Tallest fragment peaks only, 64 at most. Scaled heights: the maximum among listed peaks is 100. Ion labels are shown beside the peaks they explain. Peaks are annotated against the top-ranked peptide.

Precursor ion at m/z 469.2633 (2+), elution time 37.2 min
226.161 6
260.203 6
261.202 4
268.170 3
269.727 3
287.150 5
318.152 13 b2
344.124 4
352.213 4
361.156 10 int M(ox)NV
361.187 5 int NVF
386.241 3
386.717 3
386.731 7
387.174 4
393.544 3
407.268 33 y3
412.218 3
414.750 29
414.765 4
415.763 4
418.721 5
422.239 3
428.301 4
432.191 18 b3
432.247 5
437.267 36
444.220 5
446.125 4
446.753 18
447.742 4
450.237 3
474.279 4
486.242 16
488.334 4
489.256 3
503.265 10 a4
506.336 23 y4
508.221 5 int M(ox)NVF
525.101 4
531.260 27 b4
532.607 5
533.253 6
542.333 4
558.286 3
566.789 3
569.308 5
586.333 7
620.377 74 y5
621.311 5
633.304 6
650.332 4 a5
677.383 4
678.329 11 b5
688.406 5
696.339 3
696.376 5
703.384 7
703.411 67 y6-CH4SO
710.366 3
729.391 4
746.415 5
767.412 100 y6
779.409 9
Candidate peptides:
#1 (cam)-LM(ox)NVFLK | 90%
Modifications: carbamidomethylation on the N-terminus and oxidation on M2 | Molecular formula: C43H72N10O11S | Monoisotopic mass: 936.5103 Da | Error: +1.9 ppm | Explained intensity: 57% | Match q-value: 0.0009 | Protein: Complement C3 (C3, Q2UVX4) | Protein's organism: Bos taurus | Measured neutral mass: 936.512 Da | Order not shown by the fragments: L6-K7

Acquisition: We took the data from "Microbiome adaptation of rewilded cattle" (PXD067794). Sample organism: Bos taurus. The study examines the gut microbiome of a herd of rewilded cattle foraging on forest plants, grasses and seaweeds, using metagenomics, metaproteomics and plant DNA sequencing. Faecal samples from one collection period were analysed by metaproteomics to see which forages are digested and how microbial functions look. Enzyme used for proteolysis: trypsin. Source instrument: timsTOF Pro.